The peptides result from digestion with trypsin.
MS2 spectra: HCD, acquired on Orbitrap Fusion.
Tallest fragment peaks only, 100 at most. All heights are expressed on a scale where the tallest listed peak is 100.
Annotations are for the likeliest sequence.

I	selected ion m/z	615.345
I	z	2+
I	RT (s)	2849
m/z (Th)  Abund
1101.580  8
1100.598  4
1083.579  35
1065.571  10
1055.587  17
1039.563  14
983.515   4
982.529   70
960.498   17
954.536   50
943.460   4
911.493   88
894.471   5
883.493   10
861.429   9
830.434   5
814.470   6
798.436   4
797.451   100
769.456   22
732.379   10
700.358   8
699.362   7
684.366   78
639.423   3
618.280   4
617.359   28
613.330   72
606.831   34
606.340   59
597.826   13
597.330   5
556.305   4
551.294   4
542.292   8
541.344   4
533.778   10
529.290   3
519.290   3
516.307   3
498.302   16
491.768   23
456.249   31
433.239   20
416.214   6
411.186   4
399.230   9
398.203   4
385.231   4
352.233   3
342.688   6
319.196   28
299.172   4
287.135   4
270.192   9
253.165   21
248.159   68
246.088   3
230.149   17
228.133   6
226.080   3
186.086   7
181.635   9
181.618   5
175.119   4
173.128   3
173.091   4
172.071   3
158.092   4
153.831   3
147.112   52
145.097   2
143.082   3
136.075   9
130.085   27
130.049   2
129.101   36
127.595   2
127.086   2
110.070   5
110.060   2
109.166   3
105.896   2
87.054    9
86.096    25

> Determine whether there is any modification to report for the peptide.
No, nothing to report.

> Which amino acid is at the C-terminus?
Lysine [K].

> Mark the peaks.
147.112 y1; 248.159 y2; 319.196 y3; 433.239 y4; 617.359 y6; 861.429 y8; 960.498 y9; 270.192 b2; 498.302 b4; 613.330 b5; 684.366 b6; 342.688 b6²⁺; 797.451 b7; 399.230 b7²⁺; 911.493 b8; 456.249 b8²⁺; 982.529 b9; 491.768 b9²⁺; 1083.579 b10; 542.292 b10²⁺; 129.101 y1-H2O; 130.085 y1-NH3; 230.149 y2-H2O; 416.214 y4-NH3; 253.165 b2-NH3; 352.233 b3-NH3; 894.471 b8-NH3; 1065.571 b10-H2O; 533.778 b10-NH3²⁺; 769.456 a7; 883.493 a8; 954.536 a9; 1055.587 a10; 606.340 precursor-H2O²⁺; 606.831 precursor-NH3²⁺; 145.097 int AT-CO; 158.092 int NA-CO; 173.091 int AT; 186.086 int NA; 228.133 int LN; 287.135 int NAT; 299.172 int ALN; 86.096 immonium L/I; 87.054 immonium N

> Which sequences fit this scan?
1) LRVEDALNATK (0.99)

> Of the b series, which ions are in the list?
b2, b4, b5, b6, b7, b8, b9 and b10.

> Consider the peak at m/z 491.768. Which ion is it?
What appears at m/z 491.768 is b9²⁺, namely the first 9 residues (LRVEDALNA), charge 2+.

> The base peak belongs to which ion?
m/z: 797.451 | Ion: b7 | Description: the first 7 residues (LRVEDAL), charge 1+

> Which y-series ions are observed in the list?
y1, y2, y3, y4, y6, y8 and y9.